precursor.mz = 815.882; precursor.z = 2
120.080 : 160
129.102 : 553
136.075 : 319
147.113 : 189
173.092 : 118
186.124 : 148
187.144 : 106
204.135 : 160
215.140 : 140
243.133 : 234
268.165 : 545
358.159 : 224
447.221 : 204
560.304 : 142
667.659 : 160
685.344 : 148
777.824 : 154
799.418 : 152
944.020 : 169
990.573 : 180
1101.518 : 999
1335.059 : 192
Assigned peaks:
  129.102 y1-18
  147.113 y1
  173.092 b2
  187.144 internal TI-28
  215.140 internal TI
  243.133 internal IE
  268.165 b3-18
  358.159 internal IED
  447.221 y3
  560.304 y4
  1101.518 y8
Best candidate: ATIEDPWEEIQD(+57.02)K
Confidence: doubtful, 35%
Alternative assignments: none of these (leaning, 65%)
Precursor neutral mass: 1629.749 Da

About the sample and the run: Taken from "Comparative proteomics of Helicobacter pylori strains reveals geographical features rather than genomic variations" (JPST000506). Conditions of this sample: organism: Helicobacter pylori. The peptides come from proteins digested with trypsin.